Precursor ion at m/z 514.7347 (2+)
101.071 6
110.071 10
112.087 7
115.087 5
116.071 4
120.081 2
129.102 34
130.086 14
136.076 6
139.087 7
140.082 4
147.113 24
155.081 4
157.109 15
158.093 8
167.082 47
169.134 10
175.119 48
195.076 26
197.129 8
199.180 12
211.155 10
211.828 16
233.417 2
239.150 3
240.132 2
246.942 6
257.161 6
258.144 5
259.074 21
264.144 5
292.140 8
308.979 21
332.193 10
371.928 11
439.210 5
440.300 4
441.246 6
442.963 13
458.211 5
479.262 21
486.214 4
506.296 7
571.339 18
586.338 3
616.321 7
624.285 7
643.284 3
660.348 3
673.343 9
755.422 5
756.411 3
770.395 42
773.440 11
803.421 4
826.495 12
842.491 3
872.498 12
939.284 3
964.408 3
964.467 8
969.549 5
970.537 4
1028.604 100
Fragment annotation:
  770.395 y7
  129.102 y1-H2O
  195.076 b2-CH4SO
  147.113 y1
  259.074 b2
  479.262 y4
  130.086 y1-NH3
  110.071 Imm-H
  332.193 y3
  673.343 y6
  292.140 internal PGH
  624.285 internal PGHFGQ
  616.321 y5
  257.161 y2-H2O
  101.071 Imm-Q
  439.210 internal PGHF
  258.144 y2-NH3
  120.081 Imm-F
  240.132 y4^2
Suggested sequence: (pyro)-QM(ox)PGHFGQK
Est. probability: 0.99
Modified residues: cyclisation to pyroglutamate on the N-terminus and oxidation on M2; Elemental formula: C45H65N13O13S; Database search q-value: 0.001; Taxon: Bacillus subtilis

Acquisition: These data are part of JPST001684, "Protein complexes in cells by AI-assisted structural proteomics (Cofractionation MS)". The sample material stems from Bacillus subtilis subsp. subtilis str. 168. The sample: strain: 168. Enzyme used for proteolysis: trypsin. The measurements were made on Q Exactive.